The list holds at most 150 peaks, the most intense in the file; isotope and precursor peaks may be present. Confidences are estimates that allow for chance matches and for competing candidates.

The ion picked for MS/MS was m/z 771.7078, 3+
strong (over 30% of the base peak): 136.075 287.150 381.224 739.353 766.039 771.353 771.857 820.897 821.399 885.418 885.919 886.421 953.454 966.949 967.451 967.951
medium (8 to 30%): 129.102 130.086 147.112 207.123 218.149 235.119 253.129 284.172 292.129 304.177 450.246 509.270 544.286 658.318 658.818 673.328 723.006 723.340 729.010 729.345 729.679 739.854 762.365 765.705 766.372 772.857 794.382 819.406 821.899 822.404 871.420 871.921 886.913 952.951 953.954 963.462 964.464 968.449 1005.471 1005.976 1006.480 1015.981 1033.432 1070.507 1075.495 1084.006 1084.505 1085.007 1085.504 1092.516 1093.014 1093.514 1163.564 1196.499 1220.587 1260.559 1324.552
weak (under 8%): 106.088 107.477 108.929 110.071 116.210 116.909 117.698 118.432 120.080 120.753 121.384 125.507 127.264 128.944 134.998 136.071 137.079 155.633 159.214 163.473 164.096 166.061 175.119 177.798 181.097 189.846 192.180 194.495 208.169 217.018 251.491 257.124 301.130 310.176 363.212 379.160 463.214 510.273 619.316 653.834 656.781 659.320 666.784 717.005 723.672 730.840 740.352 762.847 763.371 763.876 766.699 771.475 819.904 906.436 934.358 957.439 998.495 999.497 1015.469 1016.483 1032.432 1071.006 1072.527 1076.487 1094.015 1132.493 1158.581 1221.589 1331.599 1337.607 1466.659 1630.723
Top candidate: FRPTYEMYARPIDEYPHK
Confidence: 99%
Modified residues: none
Molecular formula: C107H153N27O29S
Calculated mass: 2312.1048 Da
Measured neutral mass: 2312.102 Da
Marked peaks: b15²⁺ at 966.949, b14²⁺ at 885.418, b14²⁺+i at 885.919, b15²⁺+i at 967.451, b15²⁺+2i at 967.951, b13²⁺ at 820.897, b13²⁺+i at 821.399, immonium Y at 136.075, p-NH3³⁺ at 766.039, b14²⁺+2i at 886.421, y3 at 381.224, b2-NH3 at 287.150, b15²⁺+3i at 968.449, p-H2O³⁺ at 765.705, b13²⁺+2i at 821.899, y1-H2O at 129.102, p-NH3³⁺+i at 766.372, y16²⁺+i at 1005.976, y16²⁺ at 1005.471, b17²⁺ at 1084.006, int PH at 235.119, y1 at 147.112, b17²⁺+i at 1084.505, b2 at 304.177, b17²⁺+2i at 1085.007, y2 at 284.172, b17-NH3²⁺ at 1075.495, y5 at 673.328, b17²⁺+3i at 1085.504, y16²⁺+2i at 1006.480, y1-NH3 at 130.086, b10²⁺ at 658.318, b10²⁺+i at 658.818, int PH-CO at 207.123, b6 at 794.382, b13²⁺+3i at 822.404, y4 at 544.286, b16²⁺ at 1015.469, immonium Y+i at 137.079, y3-H2O at 363.212, y8 at 998.495, b10²⁺+2i at 659.320, b7²⁺ at 463.214, y8+i at 999.497, immonium H at 110.071, p-NH3³⁺+2i at 766.699, immonium F at 120.080
Likely also present: ASYGAQGNDNIGAFR, charge 2, m/z 770.86; its peaks: y1 at 175.119, b4 at 379.160, y4 at 450.246, y8 at 906.436, y9 at 963.462

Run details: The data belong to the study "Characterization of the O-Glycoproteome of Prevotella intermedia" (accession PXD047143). Taxon: Prevotella intermedia ATCC 25611 = DSM 20706. Sample conditions: strain: ATCC 25611. Digestion protease: trypsin. Analysis was carried out on Orbitrap Fusion Lumos.